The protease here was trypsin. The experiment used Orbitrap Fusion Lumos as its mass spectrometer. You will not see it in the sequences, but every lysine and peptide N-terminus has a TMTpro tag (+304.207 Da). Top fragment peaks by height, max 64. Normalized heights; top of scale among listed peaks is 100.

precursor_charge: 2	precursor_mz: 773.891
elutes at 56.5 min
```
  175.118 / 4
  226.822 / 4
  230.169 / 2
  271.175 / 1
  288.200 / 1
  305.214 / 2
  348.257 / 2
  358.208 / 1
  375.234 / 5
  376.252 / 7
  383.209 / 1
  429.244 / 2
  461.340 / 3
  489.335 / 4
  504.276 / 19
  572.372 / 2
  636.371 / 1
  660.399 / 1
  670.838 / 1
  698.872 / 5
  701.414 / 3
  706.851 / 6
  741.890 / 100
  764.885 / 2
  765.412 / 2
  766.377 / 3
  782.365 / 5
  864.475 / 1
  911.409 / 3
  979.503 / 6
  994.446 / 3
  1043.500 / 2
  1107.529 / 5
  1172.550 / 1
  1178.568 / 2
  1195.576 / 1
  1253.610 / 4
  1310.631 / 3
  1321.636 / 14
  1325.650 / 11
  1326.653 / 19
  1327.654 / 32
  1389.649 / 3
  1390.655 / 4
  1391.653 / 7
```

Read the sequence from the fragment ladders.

In neutral form, the 2+ precursor at m/z 773.891 has a mass of 1545.767 Da.

y ions in order from the C-terminus, measured from water plus a proton (19.018):
y1 175.118: +156.100 = R
y2 288.200: +113.082 = L/I
y3 375.234: +87.034 = S
y4 504.276: +129.042 = E
y6 782.365: +278.089 = a gap (could be D + Y, or F + M, or M + M(+15.99), in either order)
y7 911.409: +129.044 = E
Step from the last y ion to MH+: 635.37 = an unassigned stretch

b fragments, read from the N-terminus, starting with one proton (1.007):
b1 376.252: +375.245 = A with the terminal +304.21
b2 489.335: +113.083 = L/I
b3 636.371: +147.036 = M(+15.99)
b4 765.412: +129.041 = E
b6 1043.500: +278.088 = a gap (could be D + Y, or M + M(+15.99), in either order)
b7 1172.550: +129.050 = E
What is left from the last b ion to MH+ less water: 356.21 = an unassigned stretch

That gives ALM(+15.99)E[gap 278.088]ESLR; these steps do not settle the rest. Leu and Ile weigh the same, so both are written L.

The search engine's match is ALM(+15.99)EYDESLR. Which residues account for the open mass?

YD weighs 278.090, for the gap of 278.088.
The whole peptide comes to 1545.767 Da, against 1545.767 measured.

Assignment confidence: 99%
Peaks accounted for: 175.12 y1, 271.18 y2-NH3, 288.20 y2, 305.21 whole tag, 348.26 a1, 358.21 y3-NH3, 375.23 y3, 376.25 b1, 461.34 a2, 489.34 b2, 504.28 y4, 572.37 b3-CH4SO, 636.37 b3, 701.41 b4-CH4SO, 741.89 prec-CH4SO^2, 764.89 prec-H2O^2, 765.41 b4, 782.37 y6, 864.48 b5-CH4SO, 911.41 y7, 979.50 b6-CH4SO, 994.45 y8-CH4SO, 1043.50 b6, 1107.53 y9-CH4SO, 1172.55 b7, 1195.58 b8-CH4SO